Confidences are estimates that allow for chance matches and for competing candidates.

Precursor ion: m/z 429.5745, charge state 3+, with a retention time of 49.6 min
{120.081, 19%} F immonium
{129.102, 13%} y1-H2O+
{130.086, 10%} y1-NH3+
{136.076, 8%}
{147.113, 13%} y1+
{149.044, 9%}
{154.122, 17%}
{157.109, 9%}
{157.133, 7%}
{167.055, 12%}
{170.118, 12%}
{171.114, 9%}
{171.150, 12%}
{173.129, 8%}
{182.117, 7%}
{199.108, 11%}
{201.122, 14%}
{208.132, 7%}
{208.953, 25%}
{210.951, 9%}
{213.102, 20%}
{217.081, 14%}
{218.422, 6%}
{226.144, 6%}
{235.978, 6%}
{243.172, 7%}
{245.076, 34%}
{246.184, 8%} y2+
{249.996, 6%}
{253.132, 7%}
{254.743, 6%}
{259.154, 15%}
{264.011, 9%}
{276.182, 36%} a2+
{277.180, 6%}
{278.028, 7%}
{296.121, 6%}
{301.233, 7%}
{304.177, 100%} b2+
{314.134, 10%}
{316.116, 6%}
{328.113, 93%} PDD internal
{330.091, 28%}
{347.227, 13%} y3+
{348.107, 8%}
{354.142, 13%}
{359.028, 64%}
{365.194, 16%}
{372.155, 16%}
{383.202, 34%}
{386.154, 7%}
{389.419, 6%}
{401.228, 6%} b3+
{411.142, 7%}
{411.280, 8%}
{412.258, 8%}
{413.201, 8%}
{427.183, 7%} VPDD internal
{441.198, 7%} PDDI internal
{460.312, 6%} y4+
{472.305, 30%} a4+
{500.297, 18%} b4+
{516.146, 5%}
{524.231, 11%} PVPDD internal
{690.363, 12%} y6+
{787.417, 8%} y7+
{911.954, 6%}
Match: RFPVPDDITVK (99%)
Elemental formula: C59H95N15O17
Theoretical neutral mass: 1285.7030 Da
Precursor mass error: -1.1 ppm
Cleavages seen: 8 of 10
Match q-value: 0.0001
Measured neutral mass: 1285.702 Da

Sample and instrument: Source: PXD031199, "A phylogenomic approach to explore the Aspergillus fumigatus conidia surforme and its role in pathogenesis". The sample: material: conidial surface peptides (trypsin shaving); medium: potato dextrose agar. Proteins were subjected to digestion with trypsin. What were the spectra measured on? Q Exactive HF.